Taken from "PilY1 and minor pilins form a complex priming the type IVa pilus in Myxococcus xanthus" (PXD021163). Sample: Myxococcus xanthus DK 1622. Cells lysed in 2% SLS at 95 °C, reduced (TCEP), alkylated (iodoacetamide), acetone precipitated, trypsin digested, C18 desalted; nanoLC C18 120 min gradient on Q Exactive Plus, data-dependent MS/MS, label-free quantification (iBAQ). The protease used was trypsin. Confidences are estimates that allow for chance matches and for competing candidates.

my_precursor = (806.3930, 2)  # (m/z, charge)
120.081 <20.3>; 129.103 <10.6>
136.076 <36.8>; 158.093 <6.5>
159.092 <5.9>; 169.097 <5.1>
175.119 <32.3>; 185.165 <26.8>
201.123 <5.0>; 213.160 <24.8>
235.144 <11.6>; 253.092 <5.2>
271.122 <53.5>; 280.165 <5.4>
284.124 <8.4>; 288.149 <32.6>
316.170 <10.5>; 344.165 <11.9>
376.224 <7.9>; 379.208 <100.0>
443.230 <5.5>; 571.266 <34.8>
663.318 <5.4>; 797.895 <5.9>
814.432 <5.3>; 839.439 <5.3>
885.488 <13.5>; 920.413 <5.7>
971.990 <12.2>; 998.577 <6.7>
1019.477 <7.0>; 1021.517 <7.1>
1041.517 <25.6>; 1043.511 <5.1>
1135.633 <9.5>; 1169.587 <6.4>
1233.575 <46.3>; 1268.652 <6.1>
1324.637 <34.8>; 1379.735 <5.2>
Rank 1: MRPADMAFVVDGFR
Confidence: 99%
Modifications: none; Molecular formula: C71H110N20O19S2; Calculated monoisotopic mass: 1610.7698 Da; Matched intensity: 62%; Bond coverage: 7 of 13; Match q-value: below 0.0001; From protein: Beta-ketoacyl-acyl carrier protein synthase (MXAN_7353, Q1CVW2); Position in protein: 249-262; Precursor neutral mass: 1610.771 Da
Fragment annotation: 175.119 y1; 379.208 y3; 839.439 y7; 1041.517 y9; 1324.637 y12; 288.149 b2; 571.266 b5; 920.413 b8; 1019.477 b9; 1233.575 b11; 158.093 y1-17; 271.122 b2-17; 169.097 int(PA); 284.124 int(PAD); 120.081 Imm-F